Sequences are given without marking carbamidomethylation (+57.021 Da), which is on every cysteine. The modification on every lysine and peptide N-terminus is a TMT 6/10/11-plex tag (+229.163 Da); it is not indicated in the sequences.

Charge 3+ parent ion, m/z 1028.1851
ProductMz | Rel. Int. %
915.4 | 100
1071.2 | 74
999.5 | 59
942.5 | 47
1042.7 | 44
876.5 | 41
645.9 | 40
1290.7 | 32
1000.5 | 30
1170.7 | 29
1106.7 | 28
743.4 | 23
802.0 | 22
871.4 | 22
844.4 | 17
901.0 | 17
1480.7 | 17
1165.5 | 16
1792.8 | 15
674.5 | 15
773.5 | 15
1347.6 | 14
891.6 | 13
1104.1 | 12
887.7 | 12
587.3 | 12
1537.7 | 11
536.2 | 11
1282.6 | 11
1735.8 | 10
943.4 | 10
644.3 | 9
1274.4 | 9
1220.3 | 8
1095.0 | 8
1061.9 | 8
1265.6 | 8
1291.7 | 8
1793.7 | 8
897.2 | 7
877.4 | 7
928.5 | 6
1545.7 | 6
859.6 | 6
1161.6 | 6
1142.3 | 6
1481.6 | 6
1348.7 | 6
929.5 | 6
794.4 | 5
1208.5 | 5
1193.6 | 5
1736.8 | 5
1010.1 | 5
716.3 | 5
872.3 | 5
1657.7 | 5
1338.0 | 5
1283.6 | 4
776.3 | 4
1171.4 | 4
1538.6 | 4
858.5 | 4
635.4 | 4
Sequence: GNDGAVGAAGP[Oxidation]P[Oxidation]GPTGP[Oxidation]TGP[Oxidation]P[Oxidation]GFP[Oxidation]GAVGAK 40%
Observed mass: 3081.533 Da
Peak identities:
644.3 b(5)+
674.5 y(5)+
743.4 b(6)+
773.5 y(14)++
802.0 y(15)++
844.4 y(7)+
871.4 b(8)+
872.3 b(8)+ 13C
876.5 b(18)++
901.0 y(17)++
942.5 b(9)+
943.4 b(9)+ 13C
999.5 b(10)+
1000.5 b(10)+ 13C
1042.7 y(20)++
1071.2 y(21)++
1106.7 y(22)++
1142.3 y(23)++
1161.6 y(10)+
1170.7 y(24)++
1208.5 b(12)-NH3+
1220.3 y(25)++
1265.6 b(13)-NH3+
1282.6 b(13)+
1283.6 b(13)+ 13C
1480.7 b(15)+
1481.6 b(15)+ 13C
1537.7 b(16)+
1538.6 b(16)+ 13C
1545.7 y(14)+

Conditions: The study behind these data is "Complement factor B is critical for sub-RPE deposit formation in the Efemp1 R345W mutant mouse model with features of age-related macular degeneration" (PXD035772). The sample material stems from Mus musculus. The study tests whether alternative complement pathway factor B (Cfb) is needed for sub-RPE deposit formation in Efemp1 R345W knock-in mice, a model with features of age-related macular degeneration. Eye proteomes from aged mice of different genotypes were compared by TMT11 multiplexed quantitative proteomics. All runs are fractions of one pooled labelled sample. Whole eyes minus lens; reduction, alkylation, ethanol-chloroform precipitation, trypsin digestion, TMT11 labelling, pooled, high-pH reversed-phase fractionation into 12 fractions, SPS-MS3 on Orbitrap Fusion Lumos. Cleaved with trypsin. MS2 spectra: CID, acquired on Orbitrap Fusion Lumos. Low-resolution MS/MS; allow 0.5 m/z on fragment masses.